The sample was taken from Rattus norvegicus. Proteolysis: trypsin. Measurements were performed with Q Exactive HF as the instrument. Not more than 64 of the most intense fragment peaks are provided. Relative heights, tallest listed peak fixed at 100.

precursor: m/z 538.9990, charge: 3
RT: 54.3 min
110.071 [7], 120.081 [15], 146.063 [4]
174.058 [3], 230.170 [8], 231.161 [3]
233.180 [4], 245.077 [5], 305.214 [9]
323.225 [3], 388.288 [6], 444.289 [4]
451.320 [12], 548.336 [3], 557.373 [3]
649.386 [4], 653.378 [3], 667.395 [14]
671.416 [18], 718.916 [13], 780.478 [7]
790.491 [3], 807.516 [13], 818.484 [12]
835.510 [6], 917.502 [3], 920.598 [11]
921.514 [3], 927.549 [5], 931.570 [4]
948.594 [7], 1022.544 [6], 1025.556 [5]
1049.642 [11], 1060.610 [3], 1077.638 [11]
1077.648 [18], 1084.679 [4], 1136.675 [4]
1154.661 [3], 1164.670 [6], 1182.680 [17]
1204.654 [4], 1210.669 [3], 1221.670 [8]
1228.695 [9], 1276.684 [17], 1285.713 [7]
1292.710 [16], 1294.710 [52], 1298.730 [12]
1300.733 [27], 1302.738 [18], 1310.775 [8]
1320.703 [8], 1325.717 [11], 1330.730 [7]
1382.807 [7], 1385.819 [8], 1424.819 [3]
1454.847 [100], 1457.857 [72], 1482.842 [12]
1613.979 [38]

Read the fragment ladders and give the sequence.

The precursor has m/z 538.9990 and charge 3+, which gives a neutral mass of 1613.975 Da.

Series: y; read from: C-terminus; start: water plus a proton (19.018):
y1 451.320: +432.302 = K(+304.21)
y3 667.395: +216.075 = perhaps D + T, or E + S (order unknown)
y4 780.478: +113.083 = L/I
y5 927.549: +147.071 = F
Delta (MH+ - last y): 687.43 = a stretch that the mass alone does not identify

b series, N-terminal end first, starting from the mass of a proton (1.007):
b? 835.510: +834.503 = a stretch that the mass alone does not identify
b? 948.594: +113.084 = L/I
b? 1077.638: +129.044 = E
b? 1164.670: +87.032 = S
End of the b ladder to MH+ - H2O: 432.30 = K(+304.21)

These steps get as far as <687.43>FLESK[TMTpro], leaving the gaps open. I and L are not distinguished.

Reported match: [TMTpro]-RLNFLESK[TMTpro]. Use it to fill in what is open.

Gap 687.43 -> [TMTpro]-RLN (687.435)
The whole peptide comes to 1613.975 Da, against 1613.975 measured.

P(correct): 99%
Fragment annotation: F immonium at 120.081 | b1²⁺ at 231.161 | intact tag at 305.214 | y1 at 451.320 | b2-NH3 at 557.373 | y3-H2O at 649.386 | y3 at 667.395 | b3-NH3 at 671.416 | y4 at 780.478 | a4 at 807.516 | b4-NH3 at 818.484 | b4 at 835.510 | a5 at 920.598 | y5 at 927.549 | b5-NH3 at 931.570 | b5 at 948.594 | a6 at 1049.642 | b6-NH3 at 1060.610 | b6 at 1077.638 | a7 at 1136.675 | b7 at 1164.670